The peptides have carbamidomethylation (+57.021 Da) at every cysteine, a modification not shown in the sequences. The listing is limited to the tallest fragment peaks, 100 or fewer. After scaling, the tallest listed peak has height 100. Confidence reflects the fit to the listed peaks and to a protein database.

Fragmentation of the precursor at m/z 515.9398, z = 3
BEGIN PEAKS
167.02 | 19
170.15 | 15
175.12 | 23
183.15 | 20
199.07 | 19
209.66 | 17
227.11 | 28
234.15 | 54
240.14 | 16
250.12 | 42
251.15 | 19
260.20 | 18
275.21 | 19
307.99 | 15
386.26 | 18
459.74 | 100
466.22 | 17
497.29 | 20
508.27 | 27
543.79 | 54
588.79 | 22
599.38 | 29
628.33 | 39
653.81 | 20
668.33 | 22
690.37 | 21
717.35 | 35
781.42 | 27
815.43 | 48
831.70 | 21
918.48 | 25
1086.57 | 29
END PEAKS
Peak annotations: 234.15: y2 +SK, 628.33: y6, 251.15: b2 +HL, 690.37: b6, 918.48: b8 +ID, 459.74: b8++, 508.27: b9++ +P, 1086.57: b10 +A, 543.79: b10++
Top candidate: HLRPGEIDPAPESK - high
Elemental formula: C67H108N20O22
Cleavages seen: 6 of 13
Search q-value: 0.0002
Order not shown by the fragments: H1-L2, R3-E6, I7-D8, P11-E12, S13-K14

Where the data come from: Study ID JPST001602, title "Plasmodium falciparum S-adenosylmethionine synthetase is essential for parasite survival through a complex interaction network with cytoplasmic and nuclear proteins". Recorded for this sample: organism: Plasmodium falciparum; strain: NF54; extract: streptavidin pull-down of biotinylated proteins; method: nanoLC-MS/MS Orbitrap Exploris 480 DDA positive mode. The enzyme used for digestion was trypsin. Fragmentation = HCD.